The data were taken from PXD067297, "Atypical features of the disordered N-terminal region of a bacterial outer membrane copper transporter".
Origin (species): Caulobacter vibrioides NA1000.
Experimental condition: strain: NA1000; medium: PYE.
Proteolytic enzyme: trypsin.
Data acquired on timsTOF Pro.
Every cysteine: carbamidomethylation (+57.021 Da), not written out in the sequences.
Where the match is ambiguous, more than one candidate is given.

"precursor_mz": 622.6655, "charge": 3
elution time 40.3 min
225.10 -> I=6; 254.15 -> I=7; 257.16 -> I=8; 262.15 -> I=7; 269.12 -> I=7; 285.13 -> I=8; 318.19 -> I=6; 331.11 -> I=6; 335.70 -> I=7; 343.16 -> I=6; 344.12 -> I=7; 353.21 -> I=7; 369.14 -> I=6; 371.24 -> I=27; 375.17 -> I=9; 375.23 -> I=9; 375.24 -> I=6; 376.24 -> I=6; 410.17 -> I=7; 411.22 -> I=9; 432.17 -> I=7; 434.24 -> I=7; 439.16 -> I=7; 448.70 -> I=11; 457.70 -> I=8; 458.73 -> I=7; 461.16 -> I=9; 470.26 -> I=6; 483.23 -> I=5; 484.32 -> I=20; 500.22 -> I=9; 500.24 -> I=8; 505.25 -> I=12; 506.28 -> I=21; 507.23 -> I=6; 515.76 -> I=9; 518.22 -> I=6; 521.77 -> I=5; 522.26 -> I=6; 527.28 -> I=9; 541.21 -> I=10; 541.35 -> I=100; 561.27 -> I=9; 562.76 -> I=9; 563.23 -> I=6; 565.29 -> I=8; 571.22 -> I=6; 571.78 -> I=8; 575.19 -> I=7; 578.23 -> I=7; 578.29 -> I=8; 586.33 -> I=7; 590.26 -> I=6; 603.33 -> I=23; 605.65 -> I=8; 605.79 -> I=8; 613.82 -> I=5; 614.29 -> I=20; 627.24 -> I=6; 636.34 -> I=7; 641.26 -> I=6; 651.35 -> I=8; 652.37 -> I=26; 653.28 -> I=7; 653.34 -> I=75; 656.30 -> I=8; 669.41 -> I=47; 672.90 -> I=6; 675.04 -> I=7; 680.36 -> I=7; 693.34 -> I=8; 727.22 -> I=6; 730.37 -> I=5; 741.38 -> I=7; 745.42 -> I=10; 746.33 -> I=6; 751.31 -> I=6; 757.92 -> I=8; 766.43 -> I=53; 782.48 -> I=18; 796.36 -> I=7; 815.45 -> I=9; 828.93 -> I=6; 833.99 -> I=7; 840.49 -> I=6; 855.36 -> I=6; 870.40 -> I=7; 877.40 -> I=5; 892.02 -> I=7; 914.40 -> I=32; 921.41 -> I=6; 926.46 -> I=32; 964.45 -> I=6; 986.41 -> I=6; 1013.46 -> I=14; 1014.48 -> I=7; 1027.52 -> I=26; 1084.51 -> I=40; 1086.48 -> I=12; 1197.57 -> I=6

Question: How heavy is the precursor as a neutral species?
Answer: 1864.975 Da, where the mass equals 3 times (m/z − 1.00728).

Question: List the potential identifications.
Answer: GYDQVVHDVAIQGLPVR
Confidence in the match: secure, 99%

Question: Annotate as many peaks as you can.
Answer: 257.16: y2-NH3, 343.16: DQV internal, 371.24: y3, 448.70: b8-H2O++, 457.70: b8++, 484.32: y4, 507.23: b9++, 541.35: y5, 652.37: y12++, 669.41: y6, 782.48: y7, 914.40: b8, 1013.46: b9, 1084.51: b10, 1197.57: b11

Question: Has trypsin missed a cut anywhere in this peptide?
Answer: There are none.

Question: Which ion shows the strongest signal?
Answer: m/z 541.35 is assigned as y5, that is, the last 5 residues (GLPVR), charge 1+.